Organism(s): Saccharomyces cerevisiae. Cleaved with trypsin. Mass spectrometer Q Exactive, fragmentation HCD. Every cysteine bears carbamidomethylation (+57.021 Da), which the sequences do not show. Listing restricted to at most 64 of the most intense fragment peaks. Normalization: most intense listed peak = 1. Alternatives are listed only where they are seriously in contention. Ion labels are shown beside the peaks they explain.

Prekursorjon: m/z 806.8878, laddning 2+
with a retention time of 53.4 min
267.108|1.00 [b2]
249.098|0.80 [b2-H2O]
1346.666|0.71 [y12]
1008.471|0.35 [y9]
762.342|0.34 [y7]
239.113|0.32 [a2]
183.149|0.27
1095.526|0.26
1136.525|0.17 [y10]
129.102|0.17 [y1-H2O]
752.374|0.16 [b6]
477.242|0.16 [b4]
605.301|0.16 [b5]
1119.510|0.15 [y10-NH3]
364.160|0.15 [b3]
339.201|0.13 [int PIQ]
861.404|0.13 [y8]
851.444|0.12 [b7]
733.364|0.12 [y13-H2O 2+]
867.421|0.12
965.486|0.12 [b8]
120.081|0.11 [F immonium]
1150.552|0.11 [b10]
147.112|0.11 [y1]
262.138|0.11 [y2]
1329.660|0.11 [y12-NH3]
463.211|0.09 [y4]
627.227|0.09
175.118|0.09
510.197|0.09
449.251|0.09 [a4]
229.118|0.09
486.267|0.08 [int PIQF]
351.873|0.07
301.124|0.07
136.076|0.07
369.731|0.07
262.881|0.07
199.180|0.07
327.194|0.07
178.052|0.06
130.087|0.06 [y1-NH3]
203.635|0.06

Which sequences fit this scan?
[Acetyl]-SHPIQFVNANNSDK - 99%